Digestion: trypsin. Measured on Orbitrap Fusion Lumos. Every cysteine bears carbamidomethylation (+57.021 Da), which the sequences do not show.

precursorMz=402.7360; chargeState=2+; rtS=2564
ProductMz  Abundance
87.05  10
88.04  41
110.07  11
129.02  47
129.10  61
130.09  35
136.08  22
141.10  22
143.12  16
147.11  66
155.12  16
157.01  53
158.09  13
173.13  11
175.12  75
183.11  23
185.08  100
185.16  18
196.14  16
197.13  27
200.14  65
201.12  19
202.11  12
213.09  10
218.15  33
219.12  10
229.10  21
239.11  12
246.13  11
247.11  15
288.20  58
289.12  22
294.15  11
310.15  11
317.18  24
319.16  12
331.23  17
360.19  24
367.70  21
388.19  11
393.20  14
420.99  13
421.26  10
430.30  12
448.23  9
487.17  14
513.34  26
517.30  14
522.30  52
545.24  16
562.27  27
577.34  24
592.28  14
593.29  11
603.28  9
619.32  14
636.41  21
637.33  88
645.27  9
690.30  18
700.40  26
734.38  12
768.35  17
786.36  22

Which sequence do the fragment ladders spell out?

In neutral form, the 2+ precursor at m/z 402.7360 has a mass of 803.457 Da.

Series: y; read from: C-terminus; start: water plus a proton (19.018):
y1 147.11: +128.09 = K
y2 218.15: +71.04 = A
y3 331.23: +113.08 = L/I
y4 430.30: +99.07 = V
y5 577.34: +147.04 = M(+15.99)
Mass difference, last y ion to MH+: 227.12 = a gap consistent with A + R, or L/I + N, or Q + V

Reading, N- to C-terminus: (227.12 Da)M[Oxidation]VLAK (unresolved stretches are given as masses). L stands for leucine or isoleucine, which have the same mass.

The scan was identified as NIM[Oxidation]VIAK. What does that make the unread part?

The gap of 227.12 is NI, calculated 227.127.
Calculated mass 803.458 Da; observed 803.457 Da.

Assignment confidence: confident, 99%
Interpreted peaks:
ion	m/z
a_1	87.05
y_1-18	129.10
y_1-17	130.09
y_1	147.11
a_2	200.14
y_2-17	201.12
y_2	218.15
y_3	331.23
y_4	430.30
y_5-64	513.34
y_5	577.34
Probable co-eluting peptide: APDTFVR/2 at m/z 403.21, with y_1 175.12, y_3 421.26, y_4 522.30, y_5 637.33, y_6 734.38